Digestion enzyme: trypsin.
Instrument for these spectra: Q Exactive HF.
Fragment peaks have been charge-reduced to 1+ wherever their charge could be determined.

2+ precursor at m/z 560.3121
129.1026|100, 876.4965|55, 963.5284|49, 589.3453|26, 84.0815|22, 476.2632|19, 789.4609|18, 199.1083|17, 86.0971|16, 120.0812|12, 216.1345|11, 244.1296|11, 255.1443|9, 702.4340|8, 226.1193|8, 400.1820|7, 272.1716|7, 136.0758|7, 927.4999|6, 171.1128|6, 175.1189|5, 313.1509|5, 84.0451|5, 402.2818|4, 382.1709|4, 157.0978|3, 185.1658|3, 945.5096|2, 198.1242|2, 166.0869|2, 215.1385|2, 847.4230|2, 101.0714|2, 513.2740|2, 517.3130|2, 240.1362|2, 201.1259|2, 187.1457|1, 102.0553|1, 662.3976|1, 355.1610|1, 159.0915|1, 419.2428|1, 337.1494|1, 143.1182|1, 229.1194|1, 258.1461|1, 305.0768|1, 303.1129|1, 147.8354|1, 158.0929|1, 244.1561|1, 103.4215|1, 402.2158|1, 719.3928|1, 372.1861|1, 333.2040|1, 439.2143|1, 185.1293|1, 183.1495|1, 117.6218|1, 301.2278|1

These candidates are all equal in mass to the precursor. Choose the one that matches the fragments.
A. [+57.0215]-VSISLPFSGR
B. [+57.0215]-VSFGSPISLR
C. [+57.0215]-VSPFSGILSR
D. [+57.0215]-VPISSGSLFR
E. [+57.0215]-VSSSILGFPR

Selected: E, [+57.0215]-VSSSILGFPR. Series b and y, matched ions: 6 for A, 6 for B, 6 for C, 4 for D and 12 for E.

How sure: probable
Peak labels:
- Imm-L/I, 86.10
- Imm-F, 120.08
- a1, 129.10
- int LG-CO, 143.12
- b1, 157.10
- y1-NH3, 158.09
- int LG, 171.11
- y1, 175.12
- int SI, 201.13
- a2, 216.13
- b2-H2O, 226.12
- b2, 244.13
- y2-NH3, 255.14
- y2, 272.17
- b3-H2O, 313.15
- b4-H2O, 400.18
- y3-NH3, 402.22
- y3, 419.24
- y4, 476.26
- b5-H2O, 513.27
- y5, 589.35
- y6, 702.43
- y7, 789.46
- y8, 876.50
- b9-H2O, 927.50
- b9, 945.51
- y9, 963.53